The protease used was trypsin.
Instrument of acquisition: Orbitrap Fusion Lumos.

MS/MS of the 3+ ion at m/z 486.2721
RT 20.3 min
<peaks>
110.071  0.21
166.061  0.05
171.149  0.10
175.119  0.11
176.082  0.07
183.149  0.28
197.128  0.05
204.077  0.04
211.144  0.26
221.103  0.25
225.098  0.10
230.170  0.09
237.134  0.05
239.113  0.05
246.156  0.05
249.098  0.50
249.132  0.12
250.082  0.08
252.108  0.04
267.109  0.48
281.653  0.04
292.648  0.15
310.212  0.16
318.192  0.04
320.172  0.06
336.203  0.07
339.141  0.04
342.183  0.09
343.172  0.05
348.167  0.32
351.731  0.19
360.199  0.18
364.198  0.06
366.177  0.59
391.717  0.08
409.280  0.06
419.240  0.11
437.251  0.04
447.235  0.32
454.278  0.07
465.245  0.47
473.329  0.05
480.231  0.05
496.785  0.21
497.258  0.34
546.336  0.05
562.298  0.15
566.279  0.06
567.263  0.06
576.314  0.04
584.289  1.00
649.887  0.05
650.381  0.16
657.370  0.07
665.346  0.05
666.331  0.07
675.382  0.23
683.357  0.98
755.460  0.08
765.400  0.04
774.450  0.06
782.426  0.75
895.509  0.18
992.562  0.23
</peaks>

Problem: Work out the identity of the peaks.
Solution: y1 +R at 175.119 | y2 +A at 246.156 | y3 +N at 360.199 | y4 +H at 497.258 | y4^2 at 249.132 | y5 +S at 584.289 | y5^2 at 292.648 | y6 +V at 683.357 | y6^2 at 342.183 | y7 +V at 782.426 | y7^2 at 391.717 | y8 +I at 895.509 | y9 +P at 992.562 | y9^2 at 496.785 | b2 +EH at 267.109 | b3 +V at 366.177 | b4 +V at 465.245 | b5 +P at 562.298 | b5^2 at 281.653 | b6 +I at 675.382 | b7 +V at 774.450 | y3-NH3 at 343.172 | y4-NH3 at 480.231 | y5-H2O at 566.279 | y5-NH3 at 567.263 | y6-H2O at 665.346 | y6-NH3 at 666.331 | y7-NH3 at 765.400 | b2-H2O at 249.098 | b3-H2O at 348.167 | b4-H2O at 447.235 | b6-H2O at 657.370 | a2 at 239.113 | a4 at 437.251 | int PI-CO at 183.149 | int VP at 197.128 | int PI at 211.144 | int SH at 225.098 | int HV at 237.134 | int HN at 252.108 | int VPI at 310.212 | int HVV at 336.203 | int SHN at 339.141 | int VVPI at 409.280 | immonium H at 110.071

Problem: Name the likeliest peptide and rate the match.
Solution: EHVVPIVVSHNAR [0.99]

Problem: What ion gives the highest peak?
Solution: m/z 584.289 is due to y5, that is, the last 5 residues (SHNAR), charge 1+.